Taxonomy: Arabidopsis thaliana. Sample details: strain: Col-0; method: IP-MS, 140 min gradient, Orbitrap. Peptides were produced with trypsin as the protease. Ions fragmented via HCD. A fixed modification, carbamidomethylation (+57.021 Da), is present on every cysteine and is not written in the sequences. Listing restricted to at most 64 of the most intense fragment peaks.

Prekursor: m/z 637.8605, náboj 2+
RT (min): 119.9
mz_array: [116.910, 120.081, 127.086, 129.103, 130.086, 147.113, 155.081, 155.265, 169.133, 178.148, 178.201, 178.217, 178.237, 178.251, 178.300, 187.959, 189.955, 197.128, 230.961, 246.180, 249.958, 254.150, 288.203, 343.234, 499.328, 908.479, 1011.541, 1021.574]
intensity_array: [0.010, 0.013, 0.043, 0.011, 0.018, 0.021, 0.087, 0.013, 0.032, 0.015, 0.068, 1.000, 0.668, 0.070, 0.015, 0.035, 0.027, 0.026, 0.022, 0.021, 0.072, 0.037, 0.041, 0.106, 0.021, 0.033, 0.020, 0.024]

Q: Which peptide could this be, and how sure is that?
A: GPVLDFFGVPVK - 99%

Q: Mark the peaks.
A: y1 = 147.11, y2 = 246.18, y3 = 343.23, y5 = 499.33, y8 = 908.48, y9 = 1021.57, b2 = 155.08, b3 = 254.15, y1-H2O = 129.10, y1-NH3 = 130.09, b10-H2O = 1011.54, a2 = 127.09, imm(F) = 120.08

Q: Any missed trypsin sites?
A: There are none.

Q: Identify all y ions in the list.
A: y1, y2, y3, y5, y8 and y9.